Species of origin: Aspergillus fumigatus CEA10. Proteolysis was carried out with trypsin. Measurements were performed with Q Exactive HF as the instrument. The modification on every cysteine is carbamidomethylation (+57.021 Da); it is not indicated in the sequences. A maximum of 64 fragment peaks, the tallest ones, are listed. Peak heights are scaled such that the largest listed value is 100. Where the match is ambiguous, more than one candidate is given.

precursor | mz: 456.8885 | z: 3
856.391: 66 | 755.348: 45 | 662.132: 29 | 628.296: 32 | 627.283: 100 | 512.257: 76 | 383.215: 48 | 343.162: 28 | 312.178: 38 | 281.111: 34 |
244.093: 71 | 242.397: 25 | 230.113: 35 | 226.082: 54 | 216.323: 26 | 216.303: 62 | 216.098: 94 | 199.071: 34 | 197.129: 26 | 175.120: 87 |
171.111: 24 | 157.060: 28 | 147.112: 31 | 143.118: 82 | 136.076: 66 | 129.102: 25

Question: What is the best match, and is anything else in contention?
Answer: NEVGLTQDEAHR
How sure: 0.99

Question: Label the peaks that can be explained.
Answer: 143.118 -> internal GL-CO, 171.111 -> internal GL, 175.120 -> y1, 216.098 -> a2, 226.082 -> b2-H2O, 230.113 -> internal TQ, 244.093 -> b2, 312.178 -> y2, 343.162 -> b3, 383.215 -> y3, 512.257 -> y4, 627.283 -> y5, 755.348 -> y6, 856.391 -> y7

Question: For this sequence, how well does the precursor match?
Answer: Since the calculated m/z is 456.8883, the error works out to +0.5 ppm.

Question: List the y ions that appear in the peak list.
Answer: y1, y2, y3, y4, y5, y6 and y7.